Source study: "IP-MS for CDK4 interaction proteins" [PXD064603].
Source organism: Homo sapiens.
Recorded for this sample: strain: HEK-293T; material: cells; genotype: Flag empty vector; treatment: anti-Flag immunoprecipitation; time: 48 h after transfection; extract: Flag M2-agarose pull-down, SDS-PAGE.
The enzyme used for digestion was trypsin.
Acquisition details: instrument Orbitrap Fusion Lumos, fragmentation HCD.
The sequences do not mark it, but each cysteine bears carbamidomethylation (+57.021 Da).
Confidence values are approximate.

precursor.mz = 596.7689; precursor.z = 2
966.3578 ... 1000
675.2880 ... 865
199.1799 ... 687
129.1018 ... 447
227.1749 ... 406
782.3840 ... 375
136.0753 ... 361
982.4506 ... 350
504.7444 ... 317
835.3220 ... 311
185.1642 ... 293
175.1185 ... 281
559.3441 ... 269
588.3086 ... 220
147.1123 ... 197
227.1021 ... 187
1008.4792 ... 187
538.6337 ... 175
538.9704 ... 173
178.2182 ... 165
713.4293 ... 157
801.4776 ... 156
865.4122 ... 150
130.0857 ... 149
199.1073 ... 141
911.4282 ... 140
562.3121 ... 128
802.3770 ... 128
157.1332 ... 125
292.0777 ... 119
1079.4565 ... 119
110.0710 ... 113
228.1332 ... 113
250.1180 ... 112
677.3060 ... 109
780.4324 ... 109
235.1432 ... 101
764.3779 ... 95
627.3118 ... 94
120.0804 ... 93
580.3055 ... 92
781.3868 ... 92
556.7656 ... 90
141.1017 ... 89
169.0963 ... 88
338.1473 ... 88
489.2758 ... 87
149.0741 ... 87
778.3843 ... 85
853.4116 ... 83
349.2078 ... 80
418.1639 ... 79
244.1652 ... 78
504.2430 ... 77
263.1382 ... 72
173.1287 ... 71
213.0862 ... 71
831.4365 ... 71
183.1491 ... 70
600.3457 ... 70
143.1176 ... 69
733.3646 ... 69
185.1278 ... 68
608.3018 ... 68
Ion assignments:
y1 175.1185
y5 675.2880
y5++ 338.1473
y6 835.3220
y6++ 418.1639
y7 966.3578
y8 1079.4565
b2 227.1749
a2 199.1799
Sequence: IIMCPQCDR
P(correct): 99%
Molecular formula: C47H81N15O15S3 | Calculated mass: 1191.5199 Da | Matched intensity: 33% | Observed mass: 1191.523 Da | Order not shown by the fragments: P5-D8